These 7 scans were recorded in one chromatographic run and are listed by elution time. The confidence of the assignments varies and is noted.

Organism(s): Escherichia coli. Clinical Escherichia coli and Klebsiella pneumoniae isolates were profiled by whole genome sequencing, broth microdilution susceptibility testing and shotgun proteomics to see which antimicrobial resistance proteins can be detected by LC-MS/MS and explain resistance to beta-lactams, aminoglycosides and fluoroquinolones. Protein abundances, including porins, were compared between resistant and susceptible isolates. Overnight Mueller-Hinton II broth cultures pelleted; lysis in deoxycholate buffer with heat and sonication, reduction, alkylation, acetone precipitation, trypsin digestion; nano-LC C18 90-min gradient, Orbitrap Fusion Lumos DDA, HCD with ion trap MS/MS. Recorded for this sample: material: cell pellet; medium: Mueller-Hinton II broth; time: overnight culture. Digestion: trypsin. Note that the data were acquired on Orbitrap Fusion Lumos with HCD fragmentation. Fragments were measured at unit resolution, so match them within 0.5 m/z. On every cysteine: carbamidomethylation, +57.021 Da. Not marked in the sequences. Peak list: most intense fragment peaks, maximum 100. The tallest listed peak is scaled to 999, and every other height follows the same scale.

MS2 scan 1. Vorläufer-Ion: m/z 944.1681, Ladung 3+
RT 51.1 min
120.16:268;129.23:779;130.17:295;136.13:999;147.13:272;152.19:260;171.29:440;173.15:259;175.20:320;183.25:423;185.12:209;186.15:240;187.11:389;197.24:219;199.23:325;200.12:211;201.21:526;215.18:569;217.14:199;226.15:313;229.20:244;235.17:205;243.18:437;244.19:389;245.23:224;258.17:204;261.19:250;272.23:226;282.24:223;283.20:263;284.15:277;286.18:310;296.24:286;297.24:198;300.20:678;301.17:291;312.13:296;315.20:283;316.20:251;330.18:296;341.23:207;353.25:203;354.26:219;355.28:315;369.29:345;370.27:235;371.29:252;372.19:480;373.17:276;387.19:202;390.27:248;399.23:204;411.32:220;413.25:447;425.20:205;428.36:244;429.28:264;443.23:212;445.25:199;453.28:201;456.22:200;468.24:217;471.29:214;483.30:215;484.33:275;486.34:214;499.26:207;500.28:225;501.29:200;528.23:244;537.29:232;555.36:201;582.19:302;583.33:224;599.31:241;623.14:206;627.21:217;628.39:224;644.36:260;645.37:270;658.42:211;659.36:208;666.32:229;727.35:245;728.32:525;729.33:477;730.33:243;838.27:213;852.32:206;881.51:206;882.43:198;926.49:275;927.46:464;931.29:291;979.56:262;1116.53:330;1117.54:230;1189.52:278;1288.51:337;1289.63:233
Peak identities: Y immonium at 136.13, y1+ at 147.13, a2+ at 215.18, b2+ at 243.18, y3+ at 315.20, y4-H2O+ at 354.26, y4+ at 372.19, y5-H2O+ at 425.20, y5+ at 443.23, b4-H2O+ at 453.28, b4+ at 471.29, b6+ at 599.31, b7+ at 727.35, y16++ at 931.29, y9+ at 979.56, y10+ at 1116.53, y10+ 13C at 1117.54
Plausible peptides:
* ELIDAGKELPQYIKDHPIYYAGPAK with an M+1 precursor (confidence 95%)
Elemental formula: C132H201N31O38; Protein's organism: Escherichia coli

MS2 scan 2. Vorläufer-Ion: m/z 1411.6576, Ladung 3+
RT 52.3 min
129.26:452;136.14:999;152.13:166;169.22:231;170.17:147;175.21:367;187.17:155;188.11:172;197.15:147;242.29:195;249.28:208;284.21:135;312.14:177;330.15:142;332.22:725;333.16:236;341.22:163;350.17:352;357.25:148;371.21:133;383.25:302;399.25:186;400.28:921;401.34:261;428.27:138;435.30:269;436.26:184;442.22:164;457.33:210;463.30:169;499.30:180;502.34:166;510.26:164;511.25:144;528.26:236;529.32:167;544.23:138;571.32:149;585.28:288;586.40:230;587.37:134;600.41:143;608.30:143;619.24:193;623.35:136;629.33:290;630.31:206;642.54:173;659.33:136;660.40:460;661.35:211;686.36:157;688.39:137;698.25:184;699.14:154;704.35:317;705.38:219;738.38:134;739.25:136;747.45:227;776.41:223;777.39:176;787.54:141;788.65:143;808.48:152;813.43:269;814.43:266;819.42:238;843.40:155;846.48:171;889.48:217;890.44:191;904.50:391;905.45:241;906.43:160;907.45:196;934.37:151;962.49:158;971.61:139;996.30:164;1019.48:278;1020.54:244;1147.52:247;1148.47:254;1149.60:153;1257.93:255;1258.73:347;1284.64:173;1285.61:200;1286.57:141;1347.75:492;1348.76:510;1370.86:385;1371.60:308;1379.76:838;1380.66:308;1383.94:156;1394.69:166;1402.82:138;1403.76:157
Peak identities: Y immonium at 136.14, y2++ at 152.13, y1+ at 175.21, b2+ at 187.17, b3-H2O+ at 332.22, b3+ at 350.17, y3-NH3+ at 383.25, y3+ at 400.28, y3+ 13C at 401.34, a4+ at 435.30, b4+ at 463.30, y4-H2O+ or y8++ at 510.26, y4+ at 528.26, y5+ at 629.33, b6+ at 704.35, y6+ at 776.41, b7+ at 819.42, y13++ at 846.48, y7+ at 904.50, y7+ 13C at 905.45, y15++ at 971.61, y8+ at 1019.48, y9+ at 1147.52, y10+ at 1284.64
Plausible peptides:
* VSYIKLDAATM(ox)QQPVSDADIQSYYDQ(deam)HQDQFTQPQR with an M+1 precursor (confidence 20%)
* VSYIKLDAATM(ox)QQPVSDADIQSYYDQHQDQFTQPQR with an M+2 precursor (confidence 20%)
* VSYIKLDAATM(ox)QQPVSDADLQSYYDQHQDQFTQPQR with an M+2 precursor (confidence 20%)
* VSYIKLDAATM(ox)QQPVSDADIQSYYDQHQ(deam)DQFTQPQR with an M+1 precursor (confidence 5%)

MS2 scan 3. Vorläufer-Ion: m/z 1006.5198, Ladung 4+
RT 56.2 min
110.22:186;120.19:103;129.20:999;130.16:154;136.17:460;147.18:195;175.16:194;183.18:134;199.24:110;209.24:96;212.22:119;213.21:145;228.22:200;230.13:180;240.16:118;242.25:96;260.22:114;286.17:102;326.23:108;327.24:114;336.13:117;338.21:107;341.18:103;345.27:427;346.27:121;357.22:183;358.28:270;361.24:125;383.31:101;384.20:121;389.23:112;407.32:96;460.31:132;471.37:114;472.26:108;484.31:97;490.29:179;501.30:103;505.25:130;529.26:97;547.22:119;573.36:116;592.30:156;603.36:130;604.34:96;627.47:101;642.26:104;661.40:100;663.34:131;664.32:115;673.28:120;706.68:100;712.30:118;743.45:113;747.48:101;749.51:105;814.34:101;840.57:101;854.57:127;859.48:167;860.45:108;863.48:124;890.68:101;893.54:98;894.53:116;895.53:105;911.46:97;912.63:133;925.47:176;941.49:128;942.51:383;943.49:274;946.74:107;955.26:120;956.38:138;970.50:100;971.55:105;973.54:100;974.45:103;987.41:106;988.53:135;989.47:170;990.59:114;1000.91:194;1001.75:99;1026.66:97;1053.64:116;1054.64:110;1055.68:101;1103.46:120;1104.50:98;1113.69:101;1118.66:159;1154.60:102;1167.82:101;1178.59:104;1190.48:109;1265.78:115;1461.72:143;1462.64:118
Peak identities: H immonium at 110.22, y1-H2O+ at 129.20, y1+ at 147.18, b2+ at 228.22, y2+ at 260.22, b3+ at 357.22, y3+ at 361.24, y4+ at 490.29, b10++ at 592.30, y5+ at 603.36, b15++ at 863.48, b8+ at 971.55, y8+ at 973.54, y14+ at 1461.72, y14+ 13C at 1462.64
Plausible peptides:
* VKESLEQ(deam)RPDVEQADVSITEAHVTGTASAEQLIETIK (confidence 55%)
* VKESLEQRPDVEQADVSITEAHVTGTASAEQLIETIK with an M+1 precursor (confidence 15%)
* VKESLEQRPDVEQ(deam)ADVSITEAHVTGTASAEQLIETIK (confidence 10%)
Protein's organism: Escherichia coli

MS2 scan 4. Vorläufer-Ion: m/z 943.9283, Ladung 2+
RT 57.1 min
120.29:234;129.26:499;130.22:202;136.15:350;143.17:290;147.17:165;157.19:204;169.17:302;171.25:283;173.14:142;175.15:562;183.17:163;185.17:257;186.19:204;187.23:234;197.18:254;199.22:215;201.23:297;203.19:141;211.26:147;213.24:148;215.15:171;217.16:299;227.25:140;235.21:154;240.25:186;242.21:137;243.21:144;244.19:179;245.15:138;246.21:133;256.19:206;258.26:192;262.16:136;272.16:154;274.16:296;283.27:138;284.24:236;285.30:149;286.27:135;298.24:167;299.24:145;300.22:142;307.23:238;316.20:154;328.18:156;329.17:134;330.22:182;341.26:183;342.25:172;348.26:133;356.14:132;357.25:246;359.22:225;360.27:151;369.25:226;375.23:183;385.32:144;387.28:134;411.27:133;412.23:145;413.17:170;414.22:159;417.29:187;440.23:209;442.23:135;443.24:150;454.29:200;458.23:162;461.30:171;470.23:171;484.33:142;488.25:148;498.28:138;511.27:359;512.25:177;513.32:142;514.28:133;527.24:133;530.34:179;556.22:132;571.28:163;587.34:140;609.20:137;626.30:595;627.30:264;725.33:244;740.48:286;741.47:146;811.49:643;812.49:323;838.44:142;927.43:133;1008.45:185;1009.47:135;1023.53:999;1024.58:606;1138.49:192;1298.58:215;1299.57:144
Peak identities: y1-H2O+ at 129.26, a2+ at 143.17, y1+ at 147.17, b2+ at 171.25, b3-H2O+ at 240.25, b3+ at 258.26, y2+ at 307.23, a4+ at 359.22, b4-H2O+ at 369.25, b4+ at 387.28, y3+ at 454.29, a5+ at 488.25, b5-H2O+ at 498.28, y4+ at 511.27, y5+ at 626.30, y5+ 13C at 627.30, y6+ at 725.33, y7+ at 838.44
Plausible peptides:
* GISEEDAISM(ox)IVN(deam)GFCK (confidence 98%)
Elemental formula: C79H127N19O30S2; Protein's organism: Escherichia coli

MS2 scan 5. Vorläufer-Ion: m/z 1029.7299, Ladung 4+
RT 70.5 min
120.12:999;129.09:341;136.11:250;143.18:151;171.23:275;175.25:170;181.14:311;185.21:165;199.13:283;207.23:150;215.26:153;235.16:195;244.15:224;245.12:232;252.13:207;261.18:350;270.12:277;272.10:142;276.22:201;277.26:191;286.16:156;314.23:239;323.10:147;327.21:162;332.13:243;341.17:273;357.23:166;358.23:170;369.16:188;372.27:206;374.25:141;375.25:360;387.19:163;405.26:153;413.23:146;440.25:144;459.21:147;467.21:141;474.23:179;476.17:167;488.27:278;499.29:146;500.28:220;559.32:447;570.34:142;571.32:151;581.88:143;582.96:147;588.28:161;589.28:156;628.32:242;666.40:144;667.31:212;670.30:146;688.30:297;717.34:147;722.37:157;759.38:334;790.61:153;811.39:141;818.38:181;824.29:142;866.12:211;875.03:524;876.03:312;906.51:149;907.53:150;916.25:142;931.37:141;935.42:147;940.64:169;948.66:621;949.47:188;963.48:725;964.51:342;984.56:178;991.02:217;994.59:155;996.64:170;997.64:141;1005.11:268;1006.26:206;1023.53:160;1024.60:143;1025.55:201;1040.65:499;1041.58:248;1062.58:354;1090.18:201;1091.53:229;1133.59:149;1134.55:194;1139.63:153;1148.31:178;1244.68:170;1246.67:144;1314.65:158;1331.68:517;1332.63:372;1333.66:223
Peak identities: F immonium at 120.12, y1-H2O+ at 129.09, y2-NH3+ at 244.15, y2+ at 261.18, y3-H2O+ at 357.23, y3+ at 375.25, y4+ at 488.27, b5+ at 500.28, y5+ at 559.32, b6+ at 628.32, y6-H2O+ at 670.30, y6+ at 688.30, y7+ at 759.38, b15++ at 875.03, y8+ at 906.51, b16++ at 948.66, y9+ at 963.48, y9+ 13C at 964.51, b17++ at 1005.11, b10+ at 1025.55, b18++ at 1040.65, y10+ at 1062.58, b19++ at 1090.18, y11+ at 1133.59, b22-H2O++ at 1246.67, y13-NH3+ at 1314.65, y13+ at 1331.68, y13+ 13C at 1332.63
Plausible peptides:
* AADNKKPVNSW(diox)TCEDFLAVDESFQPTAVGFAEALNNK (confidence 80%)

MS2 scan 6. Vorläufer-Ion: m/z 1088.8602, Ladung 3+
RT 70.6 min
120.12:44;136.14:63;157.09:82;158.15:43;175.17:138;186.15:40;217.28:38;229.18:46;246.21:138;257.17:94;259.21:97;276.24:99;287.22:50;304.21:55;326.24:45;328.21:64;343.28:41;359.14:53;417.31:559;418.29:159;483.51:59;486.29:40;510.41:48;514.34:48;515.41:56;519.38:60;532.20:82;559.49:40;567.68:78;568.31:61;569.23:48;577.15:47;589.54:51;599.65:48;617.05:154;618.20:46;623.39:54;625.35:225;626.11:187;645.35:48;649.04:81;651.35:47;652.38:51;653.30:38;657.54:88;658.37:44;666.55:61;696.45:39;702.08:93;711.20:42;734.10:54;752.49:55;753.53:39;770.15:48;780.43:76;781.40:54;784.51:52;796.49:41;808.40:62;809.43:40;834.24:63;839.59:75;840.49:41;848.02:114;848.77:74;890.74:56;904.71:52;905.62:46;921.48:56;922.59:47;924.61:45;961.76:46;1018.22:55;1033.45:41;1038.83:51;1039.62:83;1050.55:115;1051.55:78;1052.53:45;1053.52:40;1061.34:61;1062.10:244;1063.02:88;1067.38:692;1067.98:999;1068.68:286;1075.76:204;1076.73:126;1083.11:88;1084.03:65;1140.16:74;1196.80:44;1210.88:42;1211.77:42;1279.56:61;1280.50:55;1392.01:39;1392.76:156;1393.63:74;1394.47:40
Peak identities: F immonium at 120.12, Y immonium at 136.14, y1-H2O+ at 157.09, y1+ at 175.17, y2-NH3+ at 229.18, y2+ at 246.21, a2+ at 276.24, b2-NH3+ at 287.22, b2+ at 304.21, b5++ at 326.24, y4+ at 417.31, y4+ 13C at 418.29, b4+ at 514.34, y5+ at 532.20, b15+++ at 625.35, y6+ at 645.35, b5+ at 651.35, b10++ at 657.54, b6+ at 780.43, y7+ at 808.40, y7+ 13C at 809.43, y8+ at 921.48, y9+ at 1050.55, y9+ 13C at 1051.55, y11+ at 1279.56, y11+ 13C at 1280.50, y12+ at 1392.76, y12+ 13C at 1393.63
Plausible peptides:
* RFPLHEM(ox)RDDVAFQ(deam)IINDELYLDGNAR (confidence 40%)
* RFPLHEM(ox)RDDVAFQIINDELYLDGNAR with an M+1 precursor (confidence 30%)
* RFPLHEM(ox)RDDVAFQIIN(deam)DELYLDGNAR (confidence 20%)

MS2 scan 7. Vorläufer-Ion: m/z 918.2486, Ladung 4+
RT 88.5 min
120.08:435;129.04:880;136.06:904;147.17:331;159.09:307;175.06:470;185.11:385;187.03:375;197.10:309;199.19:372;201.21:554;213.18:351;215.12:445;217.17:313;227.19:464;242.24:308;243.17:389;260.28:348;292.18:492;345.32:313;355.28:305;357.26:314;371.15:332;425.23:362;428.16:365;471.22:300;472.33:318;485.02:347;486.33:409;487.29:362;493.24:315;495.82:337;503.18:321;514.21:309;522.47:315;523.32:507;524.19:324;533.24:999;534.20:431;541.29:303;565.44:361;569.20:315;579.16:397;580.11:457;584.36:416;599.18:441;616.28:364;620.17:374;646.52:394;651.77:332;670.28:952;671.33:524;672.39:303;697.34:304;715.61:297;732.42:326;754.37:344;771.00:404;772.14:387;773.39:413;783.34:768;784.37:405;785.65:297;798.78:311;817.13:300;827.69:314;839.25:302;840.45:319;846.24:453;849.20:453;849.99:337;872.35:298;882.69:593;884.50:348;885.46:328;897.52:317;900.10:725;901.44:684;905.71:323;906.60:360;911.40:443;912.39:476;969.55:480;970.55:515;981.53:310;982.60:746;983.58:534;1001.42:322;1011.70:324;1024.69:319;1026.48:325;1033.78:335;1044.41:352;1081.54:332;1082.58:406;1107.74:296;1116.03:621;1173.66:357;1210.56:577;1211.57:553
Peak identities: Y immonium at 136.06, y1+ at 175.06, y5+ at 533.24, y5+ 13C at 534.20, y6+ at 670.28, y6+ 13C at 671.33, y7+ at 783.34, y7+ 13C at 784.37, y17++ at 905.71, y8+ at 911.40, y18++ at 969.55, y9+ at 982.60, y9+ 13C at 983.58, y19++ at 1033.78, b9+ at 1044.41, y10+ at 1081.54, b21++ at 1173.66, y11+ at 1210.56, y11+ 13C at 1211.57
Plausible peptides:
* ESTQNKLNEIVAIYQKLTGNTLEVAQLHSTLGR with an M+1 precursor (confidence 85%)
Elemental formula: C159H266N46O53; Protein's organism: Escherichia coli